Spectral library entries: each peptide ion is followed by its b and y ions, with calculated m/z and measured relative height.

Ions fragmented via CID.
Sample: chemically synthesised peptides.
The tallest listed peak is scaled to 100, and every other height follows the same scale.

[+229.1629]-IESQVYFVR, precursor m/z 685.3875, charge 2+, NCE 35
(274.187,4) y2
(342.197,3) y5^2
(343.254,47) b1
(421.256,12) y3
(472.297,72) b2
(559.329,16) b3
(584.319,22) y4
(687.387,5) b4
(786.456,100) b5
(811.446,10) y6
(898.478,85) y7
(949.519,90) b6
(1027.521,90) y8
(1096.588,60) b7
(1195.656,53) b8

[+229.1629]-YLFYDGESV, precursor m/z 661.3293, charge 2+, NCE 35
(205.118,21) y2
(391.182,5) y4
(393.234,5) b1
(506.318,23) b2
(669.273,7) y6
(816.449,40) b4
(929.425,2) y8
(931.476,26) b5
(988.498,9) b6
(1117.540,100) b7
(1204.572,5) b8

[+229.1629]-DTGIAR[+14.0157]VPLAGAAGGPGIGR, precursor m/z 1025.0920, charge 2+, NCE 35
(616.350,1) b4
(755.416,2) y9
(802.473,2) y18^2
(812.437,3) y10
(852.983,5) b17^2
(852.997,100) y19^2
(857.504,5) b6
(883.474,1) y11
(909.525,4) b18^2
(938.036,3) b19^2
(956.573,2) b7
(996.559,2) y12
(1093.611,9) y13
(1192.680,4) y14
(1436.842,1) b13
(1493.864,1) b14
(1550.885,2) b15
(1875.065,1) b19

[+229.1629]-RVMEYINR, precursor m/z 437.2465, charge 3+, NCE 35
(175.119,19) y1
(193.639,11) b1^2
(243.174,5) b2^2
(283.158,2) y4^2
(289.162,18) y2
(308.694,9) b3^2
(347.680,6) y5^2
(373.215,69) b4^2
(386.271,9) b1
(402.246,50) y3
(413.200,4) y6^2
(454.747,55) b5^2
(511.289,59) b6^2
(565.309,60) y4
(568.310,100) b7^2
(616.380,2) b3
(694.352,20) y5
(745.423,1) b4
(825.392,5) y6
(908.486,6) b5
(924.461,4) y7

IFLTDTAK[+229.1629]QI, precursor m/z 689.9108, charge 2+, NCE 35
(260.160,5) y2
(261.160,7) b2
(374.244,4) b3
(395.255,1) y5^2
(475.292,5) b4
(503.293,5) y7^2
(559.835,33) y8^2
(560.334,30) b8^2
(590.318,8) b5
(617.418,23) y3
(624.363,100) b9^2
(633.369,23) y9^2
(762.403,8) b7
(789.503,12) y5
(904.530,10) y6
(1005.578,15) y7
(1118.662,5) y8
(1119.661,23) b8

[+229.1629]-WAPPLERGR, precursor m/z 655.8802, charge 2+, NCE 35
(232.140,11) y2
(364.214,1) y6^2
(388.242,39) y3
(412.741,4) y7^2
(416.250,57) b1
(448.259,5) y8^2
(487.287,100) b2
(517.284,3) y4
(540.314,15) b7^2
(568.824,23) b8^2
(584.339,6) b3
(630.368,13) y5
(727.421,7) y6
(794.476,7) b5
(824.474,92) y7
(895.511,36) y8
(923.519,39) b6
(1079.620,7) b7
(1136.641,13) b8

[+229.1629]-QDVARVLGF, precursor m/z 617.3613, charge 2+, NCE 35
(223.108,4) y2
(336.192,2) y3
(358.229,14) b1
(400.235,38) b5^2
(449.769,13) b6^2
(473.256,100) b2
(506.311,29) b7^2
(534.822,26) b8^2
(572.324,25) b3
(591.361,7) y5
(643.361,12) b4
(662.398,11) y6
(761.467,98) y7
(799.462,2) b5
(876.494,25) y8
(898.531,2) b6
(1011.615,2) b7
(1068.636,1) b8